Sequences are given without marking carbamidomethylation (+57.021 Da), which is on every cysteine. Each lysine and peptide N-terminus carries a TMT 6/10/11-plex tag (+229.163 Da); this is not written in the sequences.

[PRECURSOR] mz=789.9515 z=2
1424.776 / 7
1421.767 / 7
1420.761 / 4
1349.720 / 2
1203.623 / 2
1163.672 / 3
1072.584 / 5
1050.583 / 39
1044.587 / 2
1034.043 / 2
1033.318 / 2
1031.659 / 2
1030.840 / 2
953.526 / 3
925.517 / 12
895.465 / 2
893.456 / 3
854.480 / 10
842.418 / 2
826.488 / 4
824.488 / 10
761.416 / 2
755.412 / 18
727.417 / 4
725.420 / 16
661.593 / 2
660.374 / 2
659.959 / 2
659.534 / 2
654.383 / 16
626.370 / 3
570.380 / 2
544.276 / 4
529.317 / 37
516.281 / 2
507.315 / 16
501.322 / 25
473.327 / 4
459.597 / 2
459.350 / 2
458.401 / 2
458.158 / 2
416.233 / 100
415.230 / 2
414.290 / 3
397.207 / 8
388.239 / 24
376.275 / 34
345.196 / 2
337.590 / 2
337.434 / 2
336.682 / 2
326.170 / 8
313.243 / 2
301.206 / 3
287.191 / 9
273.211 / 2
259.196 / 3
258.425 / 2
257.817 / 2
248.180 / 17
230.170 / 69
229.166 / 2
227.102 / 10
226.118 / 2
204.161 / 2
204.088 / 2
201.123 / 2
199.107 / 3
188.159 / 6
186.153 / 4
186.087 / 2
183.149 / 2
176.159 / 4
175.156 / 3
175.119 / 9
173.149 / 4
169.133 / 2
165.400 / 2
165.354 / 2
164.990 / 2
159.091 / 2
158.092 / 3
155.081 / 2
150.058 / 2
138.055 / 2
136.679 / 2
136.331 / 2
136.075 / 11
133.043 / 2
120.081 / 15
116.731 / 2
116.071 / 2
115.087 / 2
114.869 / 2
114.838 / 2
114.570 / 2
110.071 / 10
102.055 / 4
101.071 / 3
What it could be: {"GEIPEVAFMK": "99%"}
Precursor error: -0.5 ppm
Intensity explained: 71%
Protein match: Nuclear RNA export factor 1 (Nxf1, Q99JX7)
Neutral mass: 1577.888 Da
What each peak is: imm(E) = 102.06; imm(F) = 120.08; internal PE-CO = 199.11; internal PE = 227.10; tag ion = 230.17; a1 = 259.20; b1 = 287.19; internal PEV = 326.17; y1 = 376.28; a2 = 388.24; internal PEVA = 397.21; b2 = 416.23; a3 = 501.32; y2 = 507.32; b3 = 529.32; internal PEVAF = 544.28; b4 = 626.37; y3 = 654.38; y4 = 725.42; a5 = 727.42; b5 = 755.41; y5 = 824.49; a6 = 826.49; b6 = 854.48; b7 = 925.52; y6 = 953.53; a8 = 1044.59; y7 = 1050.58; b8 = 1072.58; y8 = 1163.67; b9 = 1203.62

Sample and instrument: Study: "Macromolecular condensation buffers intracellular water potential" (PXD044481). The sample is from Mus musculus. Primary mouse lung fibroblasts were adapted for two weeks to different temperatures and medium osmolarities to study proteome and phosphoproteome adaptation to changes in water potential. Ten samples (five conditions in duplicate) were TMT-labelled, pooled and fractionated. The sample: material: primary lung fibroblasts; tmt channels: control, hypoosmotic, hyperosmotic, low temperature, high temperature (duplicates) mixed in one run. enzyme=trypsin. Instrument and fragmentation method: Q Exactive, HCD.